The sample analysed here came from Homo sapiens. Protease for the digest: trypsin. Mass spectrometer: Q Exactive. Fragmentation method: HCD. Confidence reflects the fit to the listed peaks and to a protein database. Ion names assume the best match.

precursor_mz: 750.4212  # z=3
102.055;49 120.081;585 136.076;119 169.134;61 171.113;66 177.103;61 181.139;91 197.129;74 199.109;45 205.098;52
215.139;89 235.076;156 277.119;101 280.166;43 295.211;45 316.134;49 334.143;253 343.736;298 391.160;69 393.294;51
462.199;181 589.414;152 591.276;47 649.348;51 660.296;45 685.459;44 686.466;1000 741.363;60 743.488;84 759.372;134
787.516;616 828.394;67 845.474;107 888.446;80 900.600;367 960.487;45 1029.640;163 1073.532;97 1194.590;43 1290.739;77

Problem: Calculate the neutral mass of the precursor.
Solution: The neutral mass is 2248.242 Da, from (m/z − 1.00728) × 3.

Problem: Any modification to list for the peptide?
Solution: Yes. Reportable: oxidation on M1 and a heavy SILAC label on R21.

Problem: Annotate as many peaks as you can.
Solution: imm(E) at 102.055; imm(F) at 120.081; int(PV-CO) at 169.134; int(LG) at 171.113; int(GF-CO) at 177.103; y1 at 181.139; int(PV) at 197.129; int(PT) at 199.109; int(GF) at 205.098; int(IT) at 215.139; b2 at 235.076; int(FE) at 277.119; y5²⁺ at 295.211; b3-H2O at 316.134; b3 at 334.143; y6²⁺ at 343.736; int(GGFE) at 391.160; y3 at 393.294; b4 at 462.199; y5 at 589.414; b6 at 660.296; y6 at 686.466; b7-H2O at 741.363; b7 at 759.372; y7 at 787.516; b8-H2O at 828.394; y8 at 900.600; y9 at 1029.640; b11 at 1073.532; y12 at 1290.739

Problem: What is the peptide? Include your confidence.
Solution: M(ox)SVQPTVSLGGFEITPPVVLR(+6), 0.90

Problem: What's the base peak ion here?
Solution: The ion y6 accounts for m/z 686.466: the last 6 residues (PPVVLR), charge 1+.

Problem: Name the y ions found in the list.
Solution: y1, y3, y5, y6, y7, y8, y9 and y12.

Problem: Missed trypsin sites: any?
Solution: No site was missed.

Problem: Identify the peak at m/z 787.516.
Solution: What appears at m/z 787.516 is y7, namely the last 7 residues (TPPVVLR), charge 1+.